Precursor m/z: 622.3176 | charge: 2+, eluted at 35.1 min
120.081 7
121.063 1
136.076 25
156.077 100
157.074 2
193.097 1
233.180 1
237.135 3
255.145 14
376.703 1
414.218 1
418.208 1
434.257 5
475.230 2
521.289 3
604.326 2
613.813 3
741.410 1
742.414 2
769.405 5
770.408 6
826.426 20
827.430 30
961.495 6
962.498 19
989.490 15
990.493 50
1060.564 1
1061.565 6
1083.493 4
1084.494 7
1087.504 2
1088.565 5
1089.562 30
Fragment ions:
120.08,imm F
136.08,imm Y
156.08,y1
237.14,y2-H2O
255.15,y2
418.21,y3
434.26,b1
475.23,y4
521.29,b2
604.33,b3-H2O
741.41,a4
769.41,b4
826.43,b5
961.50,a6
989.49,b6
1060.56,a7
1088.57,b7
Possible identities:
* (tmtpro)-ESTFGYVH | very strong, 99%
PTMs: a TMTpro tag on the N-terminus
Calculated monoisotopic mass: 1242.6205 Da
Mass error: +0.1 ppm
Intensity explained: 56%
Bond coverage: 6 of 7
Protein's organism: Mus musculus
Termini: one end was not made by the enzyme
Order not fixed by the main ion series: T3-F4

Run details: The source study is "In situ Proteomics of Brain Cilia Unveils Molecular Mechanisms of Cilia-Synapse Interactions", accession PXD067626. The sample was sourced from Mus musculus. The digestion used trypsin. Precursor fragmentation: HCD.